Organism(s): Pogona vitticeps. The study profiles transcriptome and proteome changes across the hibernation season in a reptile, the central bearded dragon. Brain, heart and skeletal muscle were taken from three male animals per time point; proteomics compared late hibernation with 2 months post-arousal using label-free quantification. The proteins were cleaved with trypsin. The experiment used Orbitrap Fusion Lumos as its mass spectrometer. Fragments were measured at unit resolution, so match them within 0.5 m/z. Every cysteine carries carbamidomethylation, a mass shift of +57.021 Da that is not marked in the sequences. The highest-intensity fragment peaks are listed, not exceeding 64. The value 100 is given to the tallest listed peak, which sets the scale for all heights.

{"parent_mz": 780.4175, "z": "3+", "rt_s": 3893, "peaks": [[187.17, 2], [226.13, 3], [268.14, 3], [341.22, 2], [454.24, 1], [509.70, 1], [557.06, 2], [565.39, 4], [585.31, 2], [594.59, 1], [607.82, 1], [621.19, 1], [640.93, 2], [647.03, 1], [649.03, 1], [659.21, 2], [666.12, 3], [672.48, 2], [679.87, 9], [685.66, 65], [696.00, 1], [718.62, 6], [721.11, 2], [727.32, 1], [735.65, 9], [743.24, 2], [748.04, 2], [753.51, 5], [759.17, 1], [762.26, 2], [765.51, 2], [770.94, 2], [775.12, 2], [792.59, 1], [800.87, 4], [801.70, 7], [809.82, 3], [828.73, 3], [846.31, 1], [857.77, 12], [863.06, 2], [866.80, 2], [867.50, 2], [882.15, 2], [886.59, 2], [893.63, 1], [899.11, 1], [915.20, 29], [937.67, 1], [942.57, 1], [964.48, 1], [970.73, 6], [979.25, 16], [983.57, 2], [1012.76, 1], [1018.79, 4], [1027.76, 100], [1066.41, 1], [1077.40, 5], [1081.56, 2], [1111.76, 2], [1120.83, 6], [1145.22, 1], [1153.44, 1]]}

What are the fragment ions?
735.65 y(13)^2, 800.87 y(14)^2 +M, 857.77 y(15)^2 +L, 915.20 y(16)^2 +D, 979.25 y(17)^2 +Q, 1027.76 y(18)^2 +P, 1077.40 y(19)^2 +V, 718.62 y(19)^3, 1120.83 y(20)^2 +S, 187.17 b(2) +VS, 268.14 b(3)-H2O, 1081.56 b(10)-NH3, 685.66 y(18)^3 or y(12)^2

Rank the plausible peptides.
VSVPQDLMVEELSLPINRGSR
Match confidence: 99%

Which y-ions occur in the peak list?
y13, y14, y15, y16, y17, y18, y19 and y20.

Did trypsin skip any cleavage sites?
1 in total, after R18.

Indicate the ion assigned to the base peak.
m/z 1027.76 is y(18)^2: the last 18 residues (PQDLMVEELSLPINRGSR), charge 2+.

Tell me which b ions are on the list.
b2.